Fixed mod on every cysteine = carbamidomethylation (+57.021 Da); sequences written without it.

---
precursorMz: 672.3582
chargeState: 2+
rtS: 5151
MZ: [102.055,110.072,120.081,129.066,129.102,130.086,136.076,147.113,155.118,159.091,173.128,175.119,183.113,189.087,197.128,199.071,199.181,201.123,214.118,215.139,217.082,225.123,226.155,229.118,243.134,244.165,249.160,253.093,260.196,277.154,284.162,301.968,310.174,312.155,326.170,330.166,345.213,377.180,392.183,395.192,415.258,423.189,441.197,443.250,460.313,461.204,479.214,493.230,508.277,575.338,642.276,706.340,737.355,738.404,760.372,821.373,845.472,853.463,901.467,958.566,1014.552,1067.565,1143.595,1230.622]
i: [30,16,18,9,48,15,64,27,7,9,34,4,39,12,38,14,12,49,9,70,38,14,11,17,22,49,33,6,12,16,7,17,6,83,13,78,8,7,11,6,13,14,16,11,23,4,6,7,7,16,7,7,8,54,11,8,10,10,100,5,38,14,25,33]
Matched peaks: 147.113 (y1 +K), 260.196 (y2 +L), 460.313 (y4 +SL), 575.338 (y5 +D), 738.404 (y6 +Y), 901.467 (y7 +Y), 1014.552 (y8 +I), 1143.595 (y9 +E), 1230.622 (y10 +S), 201.123 (b2 +LS), 330.166 (b3 +E), 443.250 (b4 +I), 129.102 (y1-H2O), 130.086 (y1-NH3), 183.113 (b2-H2O), 312.155 (b3-H2O), 173.128 (a2), 415.258 (a4), 189.087 (internal SE-CO), 199.071 (internal SE-H2O), 215.139 (internal EI-CO), 217.082 (internal SE), 225.123 (internal EI-H2O), 243.134 (internal EI), 249.160 (internal IY-CO), 277.154 (internal IY), 479.214 (internal YDSL), 493.230 (internal SEIY), 102.055 (imm(E)), 136.076 (imm(Y))
Top hit: LSEIYYDSLLK (firm)
Modified residues: none | Formula: C63H98N12O20 | Bond coverage: 9 of 10 | Residues the ladder does not order: S8-L9

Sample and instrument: The sample comes from Arabidopsis thaliana. Sample conditions: strain: Columbia-0; genotype: wild type. Cleavage enzyme: trypsin. The instrument in this experiment was Q Exactive HF; ions were fragmented by HCD.